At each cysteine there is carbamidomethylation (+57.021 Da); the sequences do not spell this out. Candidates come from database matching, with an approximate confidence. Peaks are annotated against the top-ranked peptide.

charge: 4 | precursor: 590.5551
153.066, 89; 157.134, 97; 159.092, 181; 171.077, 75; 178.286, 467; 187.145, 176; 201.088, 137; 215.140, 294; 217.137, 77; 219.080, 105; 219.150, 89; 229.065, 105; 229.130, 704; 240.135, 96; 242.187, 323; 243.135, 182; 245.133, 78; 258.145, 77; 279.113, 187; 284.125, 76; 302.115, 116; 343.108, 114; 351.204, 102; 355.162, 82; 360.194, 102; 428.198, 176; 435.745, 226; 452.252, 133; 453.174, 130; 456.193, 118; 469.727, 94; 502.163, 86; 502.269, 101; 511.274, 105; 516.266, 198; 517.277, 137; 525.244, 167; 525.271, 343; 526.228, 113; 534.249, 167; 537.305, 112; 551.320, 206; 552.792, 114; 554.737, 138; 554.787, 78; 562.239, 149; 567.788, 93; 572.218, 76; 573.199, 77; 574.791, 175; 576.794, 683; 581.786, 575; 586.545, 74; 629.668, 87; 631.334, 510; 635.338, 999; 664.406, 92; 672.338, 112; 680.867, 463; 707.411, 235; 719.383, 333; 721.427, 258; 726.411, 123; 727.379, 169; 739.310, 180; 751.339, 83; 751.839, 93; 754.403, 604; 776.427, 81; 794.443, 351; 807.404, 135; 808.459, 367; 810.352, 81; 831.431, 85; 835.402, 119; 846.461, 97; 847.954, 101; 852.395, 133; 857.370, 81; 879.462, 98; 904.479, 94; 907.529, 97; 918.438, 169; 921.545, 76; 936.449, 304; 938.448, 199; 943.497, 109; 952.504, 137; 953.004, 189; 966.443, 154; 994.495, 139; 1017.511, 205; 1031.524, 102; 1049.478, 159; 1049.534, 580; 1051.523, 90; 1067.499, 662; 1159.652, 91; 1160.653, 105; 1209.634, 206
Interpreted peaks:
m/z 517.277: y9++
m/z 574.791: y10++ +D
m/z 631.334: y11++ +I
m/z 680.867: y12++ +V
m/z 754.403: y13++ +F
m/z 846.461: y15++ +AL
m/z 952.504: y17++ +PD
m/z 635.338: y17+++
m/z 229.065: b2+ +D(-h2o)M
m/z 343.108: b4+ +GG
m/z 456.193: b5+ +L
m/z 739.310: b8+ +PDA
m/z 852.395: b9+ +L
m/z 242.187: y2-H2O+
m/z 943.497: y17-H2O++
m/z 428.198: a5+
m/z 284.125: int PDA
m/z 453.174: int ADHE
m/z 953.004: y17++ 13C
Sequence: D(-h2o)MGGLPDALFVIDADHEHIAIK
Est. probability: 0.35

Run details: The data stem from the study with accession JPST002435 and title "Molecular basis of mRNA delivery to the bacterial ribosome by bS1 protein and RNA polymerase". The biological material was derived from Escherichia coli. The sample: fraction: peptide SEC fraction 7. Digestion enzyme: trypsin. Spectra were recorded on Orbitrap Fusion Lumos using HCD fragmentation.